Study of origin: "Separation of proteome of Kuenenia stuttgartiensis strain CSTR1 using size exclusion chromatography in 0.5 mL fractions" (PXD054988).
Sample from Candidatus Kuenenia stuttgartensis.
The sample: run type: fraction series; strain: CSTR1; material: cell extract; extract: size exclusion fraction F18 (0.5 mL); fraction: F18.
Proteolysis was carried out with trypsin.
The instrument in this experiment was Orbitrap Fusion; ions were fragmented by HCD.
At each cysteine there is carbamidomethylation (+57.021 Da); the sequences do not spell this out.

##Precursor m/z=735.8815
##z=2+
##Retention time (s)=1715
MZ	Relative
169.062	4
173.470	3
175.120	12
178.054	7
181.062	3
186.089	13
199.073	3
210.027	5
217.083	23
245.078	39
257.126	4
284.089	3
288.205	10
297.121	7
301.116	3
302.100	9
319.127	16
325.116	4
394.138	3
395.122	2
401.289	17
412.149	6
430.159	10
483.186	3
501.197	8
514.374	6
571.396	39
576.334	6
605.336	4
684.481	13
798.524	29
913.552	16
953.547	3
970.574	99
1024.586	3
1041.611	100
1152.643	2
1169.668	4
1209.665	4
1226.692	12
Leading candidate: DEGQAGDNLGLLLR 0.99
Formula: C61H103N19O23; Monoisotopic mass: 1469.7474 Da; Matched intensity: 89%; Backbone bonds with an ion: 12 of 13; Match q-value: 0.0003
Ions assigned:
| m/z | ion |
|---|---|
| 175.12 | y1 |
| 288.21 | y2 |
| 401.29 | y3 |
| 514.37 | y4 |
| 571.40 | y5 |
| 684.48 | y6 |
| 798.52 | y7 |
| 913.55 | y8 |
| 970.57 | y9 |
| 1041.61 | y10 |
| 1169.67 | y11 |
| 1226.69 | y12 |
| 245.08 | b2 |
| 302.10 | b3 |
| 430.16 | b4 |
| 501.20 | b5 |
| 953.55 | y9-NH3 |
| 1024.59 | y10-NH3 |
| 1152.64 | y11-NH3 |
| 576.33 | y11-H2O^2 |
| 1209.67 | y12-NH3 |
| 605.34 | y12-NH3^2 |
| 284.09 | b3-H2O |
| 412.15 | b4-H2O |
| 483.19 | b5-H2O |
| 217.08 | a2 |
| 186.09 | int. GQ |
| 257.13 | int. GQA |